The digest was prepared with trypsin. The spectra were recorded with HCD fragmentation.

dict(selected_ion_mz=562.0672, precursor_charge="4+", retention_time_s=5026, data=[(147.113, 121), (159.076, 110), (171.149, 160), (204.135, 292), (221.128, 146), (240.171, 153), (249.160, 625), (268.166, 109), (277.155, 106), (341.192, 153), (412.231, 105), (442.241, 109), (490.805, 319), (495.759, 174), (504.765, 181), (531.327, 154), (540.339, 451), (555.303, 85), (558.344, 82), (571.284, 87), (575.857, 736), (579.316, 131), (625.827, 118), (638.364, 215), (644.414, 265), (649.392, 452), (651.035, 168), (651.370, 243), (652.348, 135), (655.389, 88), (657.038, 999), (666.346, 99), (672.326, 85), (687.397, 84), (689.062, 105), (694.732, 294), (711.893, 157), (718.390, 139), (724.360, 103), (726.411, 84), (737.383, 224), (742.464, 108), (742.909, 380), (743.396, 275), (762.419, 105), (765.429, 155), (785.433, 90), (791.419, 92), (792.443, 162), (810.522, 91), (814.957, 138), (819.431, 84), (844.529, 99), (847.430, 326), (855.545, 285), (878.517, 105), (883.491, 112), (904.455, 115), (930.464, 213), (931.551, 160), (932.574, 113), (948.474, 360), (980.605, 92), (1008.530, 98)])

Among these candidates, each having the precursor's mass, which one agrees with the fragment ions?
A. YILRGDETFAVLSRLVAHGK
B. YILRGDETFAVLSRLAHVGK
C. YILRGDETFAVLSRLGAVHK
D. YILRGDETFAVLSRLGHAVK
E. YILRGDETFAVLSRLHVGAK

The answer is YILRGDETFAVLSRLVAHGK, option A.

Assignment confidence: 99%
Interpreted peaks:
ion	m/z
y1	147.113
y2	204.135
y3	341.192
y4	412.231
y9	980.605
y9++	490.805
y10++	540.339
y11++	575.857
y12++	649.392
y18+++	657.038
y19+++	694.732
b2	277.155
b6	718.390
b7	847.430
b8	948.474
b8-H2O	930.464
a2	249.160
a7	819.431
internal LRGD	442.241